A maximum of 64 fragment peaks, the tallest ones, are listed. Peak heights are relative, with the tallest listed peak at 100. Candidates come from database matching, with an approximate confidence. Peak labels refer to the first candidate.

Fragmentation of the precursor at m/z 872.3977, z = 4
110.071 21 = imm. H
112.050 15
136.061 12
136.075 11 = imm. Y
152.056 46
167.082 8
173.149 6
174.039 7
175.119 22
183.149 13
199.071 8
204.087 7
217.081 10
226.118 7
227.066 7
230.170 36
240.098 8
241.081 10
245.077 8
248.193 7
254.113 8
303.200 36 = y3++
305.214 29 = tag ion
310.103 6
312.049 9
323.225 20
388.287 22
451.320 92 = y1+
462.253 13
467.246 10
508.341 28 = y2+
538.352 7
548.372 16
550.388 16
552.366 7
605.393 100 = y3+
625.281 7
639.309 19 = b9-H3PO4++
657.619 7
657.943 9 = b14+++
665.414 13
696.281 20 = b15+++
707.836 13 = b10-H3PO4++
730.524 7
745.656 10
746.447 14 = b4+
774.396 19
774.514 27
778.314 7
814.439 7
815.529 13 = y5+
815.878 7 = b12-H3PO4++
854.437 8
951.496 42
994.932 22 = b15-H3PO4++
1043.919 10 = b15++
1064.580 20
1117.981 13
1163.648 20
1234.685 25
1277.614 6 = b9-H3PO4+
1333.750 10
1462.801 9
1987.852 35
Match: [TMTpro]-GRLDSS[Phospho]EMDHSENEDYTM[Oxidation]SSPLPGK[TMTpro]
Est. probability: 50%
Competing matches: [TMTpro]-GRLDS[Phospho]SEMDHSENEDYTM[Oxidation]SSPLPGK[TMTpro] 40%
The peaks do not settle the modification site.
Taxon: Mus musculus
Neutral mass: 3485.562 Da

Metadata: The sample material stems from Mus musculus. Enzyme: trypsin. The mass spectrometer used for acquisition was Orbitrap Fusion Lumos.